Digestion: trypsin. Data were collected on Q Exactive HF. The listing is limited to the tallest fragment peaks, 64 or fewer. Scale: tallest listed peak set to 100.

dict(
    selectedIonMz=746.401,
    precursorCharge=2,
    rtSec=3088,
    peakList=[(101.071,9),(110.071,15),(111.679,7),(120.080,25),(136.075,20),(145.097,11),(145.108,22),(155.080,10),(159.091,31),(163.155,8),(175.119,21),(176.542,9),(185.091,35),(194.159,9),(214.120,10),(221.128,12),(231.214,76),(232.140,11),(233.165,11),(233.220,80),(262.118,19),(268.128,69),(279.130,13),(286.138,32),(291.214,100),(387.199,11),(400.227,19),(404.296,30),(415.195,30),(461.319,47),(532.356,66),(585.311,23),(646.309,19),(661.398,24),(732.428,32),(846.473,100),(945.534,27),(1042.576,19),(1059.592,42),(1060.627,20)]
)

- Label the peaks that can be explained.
  846.473,y7
291.214,y1
268.128,b3-H2O
532.356,y4
461.319,y3
1059.592,y9
185.091,b2
286.138,b3
732.428,y6
404.296,y2
415.195,b4-H2O
945.534,y8
120.080,immonium F
661.398,y5
145.108,whole tag
262.118,internal-FN
646.309,b6
214.120,internal-NV

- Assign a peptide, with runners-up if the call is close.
  [Acetyl]-AATFNVNAEAGLK[iTRAQ4plex]
Confidence in the match: 99%

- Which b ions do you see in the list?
  b2, b3 and b6.